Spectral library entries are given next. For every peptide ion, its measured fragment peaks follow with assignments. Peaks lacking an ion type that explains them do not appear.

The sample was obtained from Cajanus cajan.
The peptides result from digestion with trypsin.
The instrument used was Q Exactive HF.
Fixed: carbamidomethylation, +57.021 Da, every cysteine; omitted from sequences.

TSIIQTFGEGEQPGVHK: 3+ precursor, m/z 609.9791
130.086	184	y1-NH3
147.113	160	y1
159.077	63	int. GE-CO
161.092	279	a2
171.076	171	b2-H2O
173.129	73	int. SI-CO
187.071	217	int. GE
189.087	238	b2
201.123	92	int. SI
212.103	188	int. QT-H2O
230.113	65	int. QT
242.150	281	int. IQ
244.092	85	int. GEG
266.161	221	y2-H2O
284.160	469	b3-H2O
284.174	180	y2
391.209	179	int. PGVH
537.314	999	y5
648.347	206	y6-NH3
698.831	180	y13-NH3 2+
851.437	440	y8
980.480	86	y9
1037.500	430	y10
1184.569	185	y11
1285.613	208	y12
Confidence: high, 99%